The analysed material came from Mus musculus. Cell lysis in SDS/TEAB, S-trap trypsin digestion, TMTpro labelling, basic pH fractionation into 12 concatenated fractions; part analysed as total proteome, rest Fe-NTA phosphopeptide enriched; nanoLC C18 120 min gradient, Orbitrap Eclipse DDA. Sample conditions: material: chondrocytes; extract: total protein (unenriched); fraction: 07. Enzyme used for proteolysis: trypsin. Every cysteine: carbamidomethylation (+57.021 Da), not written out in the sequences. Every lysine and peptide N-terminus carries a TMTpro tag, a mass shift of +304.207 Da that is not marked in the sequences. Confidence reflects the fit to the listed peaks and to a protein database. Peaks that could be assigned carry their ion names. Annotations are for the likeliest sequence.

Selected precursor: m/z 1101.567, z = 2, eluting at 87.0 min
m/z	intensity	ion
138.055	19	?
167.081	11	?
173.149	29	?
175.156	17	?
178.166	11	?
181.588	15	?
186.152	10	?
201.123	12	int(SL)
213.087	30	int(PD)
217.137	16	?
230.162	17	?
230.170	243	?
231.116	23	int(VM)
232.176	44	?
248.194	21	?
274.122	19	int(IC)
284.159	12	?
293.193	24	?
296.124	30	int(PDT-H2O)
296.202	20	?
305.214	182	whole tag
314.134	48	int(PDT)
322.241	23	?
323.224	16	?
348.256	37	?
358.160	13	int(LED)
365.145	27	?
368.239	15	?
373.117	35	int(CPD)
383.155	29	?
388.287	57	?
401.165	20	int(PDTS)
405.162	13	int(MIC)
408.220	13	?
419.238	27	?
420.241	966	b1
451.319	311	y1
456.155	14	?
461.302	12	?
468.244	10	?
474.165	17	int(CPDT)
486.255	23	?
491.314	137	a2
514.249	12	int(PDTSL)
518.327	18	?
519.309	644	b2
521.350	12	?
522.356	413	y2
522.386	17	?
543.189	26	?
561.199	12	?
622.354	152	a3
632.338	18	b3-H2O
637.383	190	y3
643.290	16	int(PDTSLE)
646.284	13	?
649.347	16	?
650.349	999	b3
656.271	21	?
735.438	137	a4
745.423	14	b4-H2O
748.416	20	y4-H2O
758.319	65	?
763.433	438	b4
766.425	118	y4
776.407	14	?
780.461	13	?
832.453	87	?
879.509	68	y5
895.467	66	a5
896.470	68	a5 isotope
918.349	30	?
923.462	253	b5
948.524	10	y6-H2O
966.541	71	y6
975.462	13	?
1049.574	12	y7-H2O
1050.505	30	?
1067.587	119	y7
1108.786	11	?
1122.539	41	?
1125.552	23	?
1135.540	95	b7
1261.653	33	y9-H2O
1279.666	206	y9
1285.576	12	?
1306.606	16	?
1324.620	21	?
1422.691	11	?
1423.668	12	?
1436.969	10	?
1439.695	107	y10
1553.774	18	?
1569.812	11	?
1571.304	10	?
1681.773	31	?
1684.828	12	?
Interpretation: DVMICPDTSLEDAK 0.99
Formula: C81[13C]14H158N18[15N]4O32S2 | Theoretical neutral mass: 2201.1205 Da | Share of listed intensity explained: 81% | Backbone bonds with an ion: 12 of 13 | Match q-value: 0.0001 | Protein: Parkinson disease protein 7 homolog (Park7, Q99LX0) | Residues: 49-62 | Neutral mass: 2201.119 Da | Residues whose order the peaks leave open: P6-D7